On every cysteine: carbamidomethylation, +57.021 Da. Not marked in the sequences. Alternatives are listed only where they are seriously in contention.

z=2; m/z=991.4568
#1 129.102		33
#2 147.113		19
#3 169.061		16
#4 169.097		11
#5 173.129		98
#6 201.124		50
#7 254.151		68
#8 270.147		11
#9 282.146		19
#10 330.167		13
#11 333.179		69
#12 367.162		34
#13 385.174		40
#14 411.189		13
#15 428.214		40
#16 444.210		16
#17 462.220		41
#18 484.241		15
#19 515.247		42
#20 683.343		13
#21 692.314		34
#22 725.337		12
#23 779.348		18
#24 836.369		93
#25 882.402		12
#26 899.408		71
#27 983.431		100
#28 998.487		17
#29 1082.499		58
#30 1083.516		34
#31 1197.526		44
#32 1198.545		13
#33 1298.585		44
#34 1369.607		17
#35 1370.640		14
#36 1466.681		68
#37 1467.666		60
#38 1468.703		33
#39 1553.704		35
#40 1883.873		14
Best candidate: (+42.01)-GSLESPATDVFGSTEEGEK 0.90
Modified residues: acetylation on the N-terminus; Intensity explained: 69%; Protein's organism: Homo sapiens; Order taken from the database: G1-E4, T14-E15, G17-E18
Interpreted peaks:
129.102: y1-H2O+
147.113: y1+
169.061: b2-H2O+
169.097: internal-PA
173.129: internal-SL-CO
201.124: internal-SL
270.147: internal-PAT
282.146: b3-H2O+
330.167: internal-SLE
333.179: y3+
385.174: internal-ESPA
411.189: b4-H2O+
444.210: y4-H2O+
462.220: y4+
484.241: internal-PATDV
692.314: y6+
725.337: y14-NH3++
779.348: y7+
836.369: y8+
882.402: b9-H2O+
983.431: y9+
1082.499: y10+
1197.526: y11+
1298.585: y12+
1369.607: y13+
1466.681: y14+
1553.704: y15+

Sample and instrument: Sample organism: Homo sapiens. The digestion used trypsin. These are HCD spectra.